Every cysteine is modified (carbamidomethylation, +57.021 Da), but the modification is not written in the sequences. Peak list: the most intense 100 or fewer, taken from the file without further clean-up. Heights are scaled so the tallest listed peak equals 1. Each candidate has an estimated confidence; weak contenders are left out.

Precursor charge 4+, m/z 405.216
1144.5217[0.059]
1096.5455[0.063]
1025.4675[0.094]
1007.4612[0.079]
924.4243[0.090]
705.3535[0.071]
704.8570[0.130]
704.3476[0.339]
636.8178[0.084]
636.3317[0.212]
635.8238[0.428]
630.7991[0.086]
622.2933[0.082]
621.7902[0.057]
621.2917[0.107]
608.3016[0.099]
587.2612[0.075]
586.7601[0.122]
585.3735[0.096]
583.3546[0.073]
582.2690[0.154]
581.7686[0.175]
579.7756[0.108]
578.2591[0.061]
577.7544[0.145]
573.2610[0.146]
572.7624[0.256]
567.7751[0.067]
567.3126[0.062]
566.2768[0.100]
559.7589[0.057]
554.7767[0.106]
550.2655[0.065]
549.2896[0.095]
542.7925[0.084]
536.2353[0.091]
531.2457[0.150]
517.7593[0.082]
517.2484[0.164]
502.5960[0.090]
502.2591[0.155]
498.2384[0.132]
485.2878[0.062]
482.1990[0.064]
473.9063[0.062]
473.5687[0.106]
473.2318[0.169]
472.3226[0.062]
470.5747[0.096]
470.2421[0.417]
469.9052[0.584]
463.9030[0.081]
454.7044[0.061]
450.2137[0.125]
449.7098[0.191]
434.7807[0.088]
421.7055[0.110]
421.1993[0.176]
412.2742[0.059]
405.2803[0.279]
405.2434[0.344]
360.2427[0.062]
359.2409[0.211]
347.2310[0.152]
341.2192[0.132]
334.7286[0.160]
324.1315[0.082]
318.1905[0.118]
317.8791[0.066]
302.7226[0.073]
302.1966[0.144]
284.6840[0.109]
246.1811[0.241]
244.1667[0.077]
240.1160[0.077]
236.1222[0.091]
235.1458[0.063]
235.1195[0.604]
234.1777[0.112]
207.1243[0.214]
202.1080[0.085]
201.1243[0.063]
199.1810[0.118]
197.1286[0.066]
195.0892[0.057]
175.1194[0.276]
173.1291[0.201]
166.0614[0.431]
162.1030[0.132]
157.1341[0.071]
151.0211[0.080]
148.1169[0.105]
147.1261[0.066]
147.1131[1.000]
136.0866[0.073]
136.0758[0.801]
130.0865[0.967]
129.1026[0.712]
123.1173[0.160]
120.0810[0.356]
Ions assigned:
- 147.1131: y(1)
- 246.1811: y(2)
- 347.2310: y(3)
- 567.3126: y(5)
- 542.7925: y(9)²⁺
- 635.8238: y(11)²⁺
- 704.3476: y(12)²⁺
- 469.9052: y(12)³⁺
- 502.2591: y(13)³⁺
- 554.7767: b(10)²⁺
- 129.1026: y(1)-H2O
- 130.0865: y(1)-NH3
- 517.7593: b(9)-NH3²⁺
- 324.1315: int(HGE)
- 120.0810: immonium F
- 136.0758: immonium Y
- 148.1169: y(1) iso1
- 470.2421: y(12)³⁺ iso1
- 470.5747: y(12)³⁺ iso2
- 502.5960: y(13)³⁺ iso1
First choice: LPHGEVRFDGYTVK (prob. 99%)
Molecular formula: C74H112N20O21
Explained intensity: 41%
Observed mass: 1616.835 Da
Order not shown by the fragments: G4-E5, V6-D9

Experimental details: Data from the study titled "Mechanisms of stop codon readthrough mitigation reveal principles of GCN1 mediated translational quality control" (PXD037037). The study covers Caenorhabditis elegans and Homo sapiens. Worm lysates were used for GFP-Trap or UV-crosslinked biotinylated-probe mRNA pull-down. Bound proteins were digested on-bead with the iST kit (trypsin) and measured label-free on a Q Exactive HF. Proteins were digested with trypsin. Fragmentation: HCD; instrument: Q Exactive HF.